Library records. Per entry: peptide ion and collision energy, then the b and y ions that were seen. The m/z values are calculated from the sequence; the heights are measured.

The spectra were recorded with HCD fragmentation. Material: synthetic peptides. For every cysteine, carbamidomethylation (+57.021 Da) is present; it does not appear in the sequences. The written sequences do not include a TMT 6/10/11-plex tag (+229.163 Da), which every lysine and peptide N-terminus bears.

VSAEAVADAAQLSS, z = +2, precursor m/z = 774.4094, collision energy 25
193.082	136	y2
306.166	182	y3
329.239	91	b1
434.225	227	y4
505.262	91	y5
616.350	182	b4
687.387	636	b5
786.456	999	b6
857.493	590	b7
972.520	500	b8
1043.557	454	b9
1114.594	727	b10
1242.653	363	b11

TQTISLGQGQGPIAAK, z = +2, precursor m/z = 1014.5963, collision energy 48
331.218	759	b1
376.276	609	y1
447.313	360	y2
459.276	909	b2
518.350	380	y3
560.324	999	b3
673.408	400	b4
728.487	100	y5
760.440	390	b5
785.508	90	y6
873.524	70	b6
930.546	90	b7
970.588	30	y8
1058.604	30	b8

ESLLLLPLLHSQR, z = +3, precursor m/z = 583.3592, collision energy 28
175.119	20	y1
264.138	50	y4(2+)
303.178	10	y2
320.680	50	y5(2+)
377.222	20	y6(2+)
390.210	90	y3
425.748	999	y7(2+)
482.290	130	y8(2+)
527.268	230	y4
538.832	20	y9(2+)
559.329	110	b3
640.353	130	y5
672.413	410	b4
679.934	20	b10(2+)
753.437	60	y6
785.497	599	b5
850.489	649	y7
898.581	280	b6
963.573	30	y8
1108.718	20	b8

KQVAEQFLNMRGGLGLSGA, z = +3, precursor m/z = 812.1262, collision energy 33
147.076	210	y2
234.108	360	y3
294.218	40	b1(2+)
347.193	30	y4
358.247	280	b2(2+)
404.214	40	y5
407.781	450	b3(2+)
443.300	370	b4(2+)
507.821	679	b5(2+)
571.850	999	b6(2+)
587.428	100	b1
645.385	609	b7(2+)
701.927	330	b8(2+)
758.948	230	b9(2+)
787.442	90	y9
814.555	50	b3
824.468	100	b10(2+)
885.592	40	b4
902.519	120	b11(2+)
918.483	80	y10
931.030	30	b12(2+)
959.540	40	b13(2+)
1014.635	90	b5
1016.082	100	b14(2+)
1032.526	300	y11
1044.593	390	b15(2+)
1101.135	310	b16(2+)
1142.693	30	b6
1144.651	100	b17(2+)
1145.609	260	y12
1292.678	230	y13
1420.737	120	y14
1549.779	60	y15
1620.816	70	y16

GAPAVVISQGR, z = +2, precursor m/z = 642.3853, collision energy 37
175.119	330	y1
232.140	100	y2
287.192	490	b1
358.229	879	b2
360.199	70	y3
447.231	160	y4
455.282	40	b3
463.775	20	y9(2+)
526.319	380	b4
560.315	140	y5
625.387	959	b5
659.383	190	y6
724.456	879	b6
758.452	110	y7
829.489	100	y8
837.540	280	b7
924.572	120	b8
926.542	999	y9
997.579	150	y10
1052.630	30	b9

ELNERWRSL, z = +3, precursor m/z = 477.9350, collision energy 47
132.102	90	y1
219.134	60	y2
359.213	999	b1
375.235	110	y3
436.245	100	b5(2+)
472.297	270	b2
480.754	80	y7(2+)
529.285	40	b6(2+)
537.296	40	y8(2+)
561.314	150	y4
586.340	170	b3
715.382	70	b4
1057.563	20	b6

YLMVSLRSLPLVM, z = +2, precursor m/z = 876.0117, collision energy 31
150.058	40	y1
249.127	130	y2
393.234	340	b1
459.264	160	y4
506.318	270	b2
546.826	90	b7(2+)
590.341	100	b8(2+)
637.358	190	b3
646.884	290	b9(2+)
695.410	150	b10(2+)
736.427	140	b4
751.952	729	b11(2+)
801.486	999	b12(2+)
815.481	70	y7
823.459	80	b5
936.543	70	b6
1015.597	150	y9
1114.665	70	y10
1245.706	150	y11
1292.760	80	b9
1358.790	120	y12

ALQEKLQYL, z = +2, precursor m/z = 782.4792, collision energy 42
132.102	40	y1
295.165	40	y2
301.207	999	b1
414.291	589	b2
514.829	659	b5(2+)
542.350	539	b3
571.371	350	b6(2+)
635.400	440	b7(2+)
671.393	579	b4
716.932	30	b8(2+)
893.566	130	y5
1022.608	100	y6
1028.651	30	b5
1141.734	20	b6
1150.667	70	y7
1263.751	50	y8

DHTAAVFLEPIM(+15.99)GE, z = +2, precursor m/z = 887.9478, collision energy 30
148.060	10	y1
205.082	20	y2
345.197	50	b1
352.117	719	y3
465.201	70	y4
482.256	80	b2
486.261	430	b7(2+)
542.803	160	b8(2+)
562.254	999	y5
583.304	80	b3
607.324	250	b9(2+)
654.341	140	b4
655.851	140	b10(2+)
691.297	40	y6
712.393	20	b11(2+)
725.378	300	b5
785.910	10	b12(2+)
824.446	470	b6
951.449	10	y8
971.515	300	b7
1084.599	220	b8
1213.641	450	b9
1310.694	10	b10
1423.778	20	b11

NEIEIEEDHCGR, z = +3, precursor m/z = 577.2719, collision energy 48
175.119	100	y1
232.140	90	y2
265.119	50	y4(2+)
322.632	10	y5(2+)
344.213	320	b1
392.171	190	y3
473.256	999	b2
529.230	260	y4
586.340	250	b3
644.257	40	y5
715.382	230	b4
773.299	30	y6
828.466	10	b5
902.342	20	y7